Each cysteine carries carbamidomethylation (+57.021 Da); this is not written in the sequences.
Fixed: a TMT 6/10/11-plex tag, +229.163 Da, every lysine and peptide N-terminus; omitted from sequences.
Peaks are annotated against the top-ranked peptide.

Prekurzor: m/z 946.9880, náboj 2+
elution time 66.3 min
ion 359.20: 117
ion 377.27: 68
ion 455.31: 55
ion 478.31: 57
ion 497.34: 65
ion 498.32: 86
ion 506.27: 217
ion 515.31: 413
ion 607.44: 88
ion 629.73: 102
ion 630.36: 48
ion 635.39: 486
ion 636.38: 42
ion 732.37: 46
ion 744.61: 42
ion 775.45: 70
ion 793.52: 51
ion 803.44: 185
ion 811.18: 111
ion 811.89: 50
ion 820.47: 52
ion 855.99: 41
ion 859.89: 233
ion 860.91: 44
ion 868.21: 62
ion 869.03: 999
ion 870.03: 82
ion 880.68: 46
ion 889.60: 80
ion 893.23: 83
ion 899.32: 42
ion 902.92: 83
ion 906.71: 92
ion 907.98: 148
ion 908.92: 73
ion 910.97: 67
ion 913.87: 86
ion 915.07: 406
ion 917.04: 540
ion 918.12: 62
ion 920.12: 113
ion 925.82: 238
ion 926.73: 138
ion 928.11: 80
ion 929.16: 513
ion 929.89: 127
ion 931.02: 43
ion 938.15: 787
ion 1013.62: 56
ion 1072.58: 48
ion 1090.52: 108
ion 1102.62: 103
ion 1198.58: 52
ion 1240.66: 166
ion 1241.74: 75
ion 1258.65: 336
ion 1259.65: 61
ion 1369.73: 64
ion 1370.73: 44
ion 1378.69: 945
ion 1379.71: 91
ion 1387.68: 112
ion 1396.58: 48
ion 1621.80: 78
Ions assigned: 515.31 = y4, 630.36 = y5, 793.52 = y6, 1090.52 = y9, 1258.65 = y11, 629.73 = y11^2, 1387.68 = y12, 377.27 = b1, 506.27 = b2, 635.39 = b3, 732.37 = b4, 803.44 = b5, 1013.62 = b7, 1378.69 = b10, 1621.80 = b12, 859.89 = b13^2, 498.32 = y4-NH3, 1240.66 = y11-H2O, 1369.73 = y12-H2O, 478.31 = a2, 607.44 = a3, 938.15 = precursor-H2O^2, 636.38 = b3 iso1, 1241.74 = y11-H2O iso1, 1259.65 = y11 iso1, 1379.71 = b10 iso1
Best match: FEEPAPLSYDSRPR (confidence 0.99)
Modifications: only the fixed ones
Chemical formula: C82[13C]4H130N21[15N]O26
Theoretical neutral mass: 1891.9631 Da
Precursor error: -0.9 ppm
Intensity explained: 49%
Cleavages seen: 11 of 13
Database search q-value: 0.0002
Source protein: Tight junction protein 1 (TJP1, Q07157)
Species: Homo sapiens
Observed mass: 1891.961 Da

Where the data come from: The material is from Homo sapiens. Experimental condition: fraction: 17. Enzyme: trypsin. Which instrument and fragmentation? Orbitrap Fusion Lumos and CID. MS2 resolution: low (0.5 m/z tolerance).